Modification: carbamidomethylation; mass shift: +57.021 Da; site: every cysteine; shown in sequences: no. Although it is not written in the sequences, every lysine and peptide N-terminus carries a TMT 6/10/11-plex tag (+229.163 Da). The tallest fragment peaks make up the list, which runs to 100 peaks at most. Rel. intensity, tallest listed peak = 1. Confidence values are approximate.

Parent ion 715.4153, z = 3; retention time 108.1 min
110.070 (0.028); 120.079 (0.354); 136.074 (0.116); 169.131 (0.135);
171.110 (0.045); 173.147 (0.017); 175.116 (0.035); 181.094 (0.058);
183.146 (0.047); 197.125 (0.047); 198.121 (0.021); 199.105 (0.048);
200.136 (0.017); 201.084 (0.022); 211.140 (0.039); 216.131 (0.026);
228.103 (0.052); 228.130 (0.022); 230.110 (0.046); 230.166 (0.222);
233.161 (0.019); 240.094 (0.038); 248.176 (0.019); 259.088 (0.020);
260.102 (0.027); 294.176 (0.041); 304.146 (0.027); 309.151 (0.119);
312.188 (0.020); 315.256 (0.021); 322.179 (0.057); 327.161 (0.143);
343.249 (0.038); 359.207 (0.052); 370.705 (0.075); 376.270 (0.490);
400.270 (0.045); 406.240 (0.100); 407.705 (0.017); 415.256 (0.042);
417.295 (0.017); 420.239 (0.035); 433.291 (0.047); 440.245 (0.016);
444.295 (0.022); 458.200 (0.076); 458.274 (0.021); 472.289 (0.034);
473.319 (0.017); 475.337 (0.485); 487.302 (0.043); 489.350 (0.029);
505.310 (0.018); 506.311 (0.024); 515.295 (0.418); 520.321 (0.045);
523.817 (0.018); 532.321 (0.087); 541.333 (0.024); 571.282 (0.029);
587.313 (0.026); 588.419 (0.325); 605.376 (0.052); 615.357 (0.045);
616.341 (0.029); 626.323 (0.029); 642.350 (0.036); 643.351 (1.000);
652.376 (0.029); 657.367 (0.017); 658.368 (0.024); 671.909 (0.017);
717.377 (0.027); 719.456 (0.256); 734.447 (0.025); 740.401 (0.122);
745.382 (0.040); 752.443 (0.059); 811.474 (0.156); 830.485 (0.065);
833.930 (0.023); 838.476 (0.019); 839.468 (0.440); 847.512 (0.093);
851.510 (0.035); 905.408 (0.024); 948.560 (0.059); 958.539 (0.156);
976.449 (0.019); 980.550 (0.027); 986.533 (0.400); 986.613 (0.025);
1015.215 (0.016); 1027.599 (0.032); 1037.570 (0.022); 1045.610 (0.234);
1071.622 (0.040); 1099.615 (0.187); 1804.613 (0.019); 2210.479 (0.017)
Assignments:
- y1 +K, 376.270
- y2 +V, 475.337
- y3 +L, 588.419
- y4 +M, 719.456
- y5 +Q, 847.512
- y6 +T, 948.560
- y7 +P, 1045.610
- b1 +L, 343.249
- b2 +G, 400.270
- b3 +D, 515.295
- b4 +Q, 643.351
- b5 +P, 740.401
- b6 +V, 839.468
- b7 +F, 986.533
- b8 +L, 1099.615
- y5-NH3, 830.485
- y7-H2O, 1027.599
- b4-NH3, 626.323
- a1, 315.256
- a3, 487.302
- a4, 615.357
- a6, 811.474
- a7, 958.539
- a8, 1071.622
- internal-PV-CO, 169.131
- internal-PT-CO, 171.110
- internal-PT-H2O, 181.094
- internal-LP-CO, 183.146
- internal-PV, 197.125
- internal-PT, 199.105
- internal-LP, 211.140
- internal-TQ, 230.110
- internal-QM, 260.102
- internal-LPT-H2O, 294.176
- internal-PTQ-H2O, 309.151
- internal-LPT, 312.188
- internal-PTQ, 327.161
- internal-LPTQ, 440.245
- internal-PTQM, 458.200
- internal-PTQML, 571.282
- imm F, 120.079
- cleaved tag, 230.166
Candidate: LGDQPVFLPTQMLVK - 99%
Formula: C94[13C]8H168N20[15N]2O25S
Precursor mass error: -11.2 ppm
Share of listed intensity explained: 78%
Protein match: Tyrosine-protein kinase receptor UFO (Axl, Q00993)
Location: 631-645
Protein's organism: Mus musculus

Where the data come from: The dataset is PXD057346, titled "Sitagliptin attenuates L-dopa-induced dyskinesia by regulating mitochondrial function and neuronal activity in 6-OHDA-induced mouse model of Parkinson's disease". Organism of origin: Mus musculus. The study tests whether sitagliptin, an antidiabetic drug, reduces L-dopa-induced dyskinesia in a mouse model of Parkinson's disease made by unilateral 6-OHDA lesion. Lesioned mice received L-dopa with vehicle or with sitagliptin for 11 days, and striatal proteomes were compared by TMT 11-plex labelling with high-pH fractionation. Digested with trypsin. Fragmentation by HCD; spectra measured on Orbitrap Exploris 240.